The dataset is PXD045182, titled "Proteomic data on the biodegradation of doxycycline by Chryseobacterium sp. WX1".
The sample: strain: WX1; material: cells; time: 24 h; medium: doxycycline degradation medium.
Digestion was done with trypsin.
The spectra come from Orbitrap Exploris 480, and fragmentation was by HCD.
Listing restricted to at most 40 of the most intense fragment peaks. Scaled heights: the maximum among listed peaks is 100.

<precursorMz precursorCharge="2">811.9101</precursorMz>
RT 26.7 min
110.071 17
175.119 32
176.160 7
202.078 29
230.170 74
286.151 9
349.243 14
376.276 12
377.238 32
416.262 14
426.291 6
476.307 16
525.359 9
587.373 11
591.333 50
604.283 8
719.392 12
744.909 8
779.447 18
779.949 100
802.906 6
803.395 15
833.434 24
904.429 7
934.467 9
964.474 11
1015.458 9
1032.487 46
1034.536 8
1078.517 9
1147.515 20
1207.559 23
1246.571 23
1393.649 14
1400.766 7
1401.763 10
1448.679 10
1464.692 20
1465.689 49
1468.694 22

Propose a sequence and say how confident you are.
(tmt)-FVDQNMNEIQR, 0.99

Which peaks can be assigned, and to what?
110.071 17 ?
175.119 32 y1
176.160 7 ?
202.078 29 ?
230.170 74 intact tag
286.151 9 y2-NH3
349.243 14 a1
376.276 12 ?
377.238 32 b1
416.262 14 y3
426.291 6 ?
476.307 16 b2
525.359 9 ?
587.373 11 ?
591.333 50 b3
604.283 8 ?
719.392 12 b4
744.909 8 ?
779.447 18 ?
779.949 100 ?
802.906 6 precursor-H2O++
803.395 15 precursor-NH3++
833.434 24 b5
904.429 7 y7
934.467 9 ?
964.474 11 b6
1015.458 9 y8-NH3
1032.487 46 y8
1034.536 8 ?
1078.517 9 b7
1147.515 20 y9
1207.559 23 b8
1246.571 23 y10
1393.649 14 ?
1400.766 7 ?
1401.763 10 ?
1448.679 10 ?
1464.692 20 ?
1465.689 49 ?
1468.694 22 ?

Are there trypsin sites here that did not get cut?
No site was missed.

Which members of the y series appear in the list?
y1, y3, y7, y8, y9 and y10.

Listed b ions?
b1, b2, b3, b4, b5, b6, b7 and b8.

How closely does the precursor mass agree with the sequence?
That is an error of -1.8 ppm, since the calculated m/z is 811.9115.